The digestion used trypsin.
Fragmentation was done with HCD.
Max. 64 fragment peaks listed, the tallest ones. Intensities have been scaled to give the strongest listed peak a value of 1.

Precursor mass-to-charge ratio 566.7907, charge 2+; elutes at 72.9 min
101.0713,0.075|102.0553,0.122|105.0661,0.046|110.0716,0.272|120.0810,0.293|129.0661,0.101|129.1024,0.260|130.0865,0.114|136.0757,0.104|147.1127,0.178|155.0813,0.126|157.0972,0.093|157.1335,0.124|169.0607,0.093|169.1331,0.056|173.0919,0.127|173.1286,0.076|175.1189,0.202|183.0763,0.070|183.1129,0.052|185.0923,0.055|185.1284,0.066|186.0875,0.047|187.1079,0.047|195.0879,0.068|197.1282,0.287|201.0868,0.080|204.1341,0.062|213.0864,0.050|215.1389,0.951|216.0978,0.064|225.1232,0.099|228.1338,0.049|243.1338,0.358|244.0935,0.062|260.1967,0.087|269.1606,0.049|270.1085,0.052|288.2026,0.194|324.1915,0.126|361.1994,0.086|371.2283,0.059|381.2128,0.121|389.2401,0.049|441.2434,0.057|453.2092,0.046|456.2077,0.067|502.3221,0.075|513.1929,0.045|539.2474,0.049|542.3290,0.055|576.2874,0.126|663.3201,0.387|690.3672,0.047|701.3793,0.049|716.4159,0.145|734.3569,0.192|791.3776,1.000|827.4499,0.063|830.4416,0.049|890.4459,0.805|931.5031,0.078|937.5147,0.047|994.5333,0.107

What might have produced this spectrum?
EIVGASTNWR 0.99

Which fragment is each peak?
y_7 = 791.38 | a_2 = 215.14 | y_8 = 890.45 | y_5 = 663.32 | b_2 = 243.13 | int. VG-CO = 129.10 | y_1 = 175.12 | y_6 = 734.36 | y_4 = 576.29 | b_3-H2O = 324.19 | a_1 = 102.06 | b_4-H2O = 381.21 | int. GA = 129.07 | b_2-H2O = 225.12 | int. VG = 157.10 | y_2 = 361.20 | int. GA-CO = 101.07 | int. TN = 216.10 | int. VGA = 228.13

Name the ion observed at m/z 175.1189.
m/z 175.1189 is identified as y_1, representing the last residue (R), charge 1+.

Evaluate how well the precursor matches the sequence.
Using the theoretical m/z of 566.7909, one obtains an error of -0.4 ppm.

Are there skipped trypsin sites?
Count: 0.

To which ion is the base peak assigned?
m/z 791.3776: y_7, the last 7 residues (GASTNWR), charge 1+.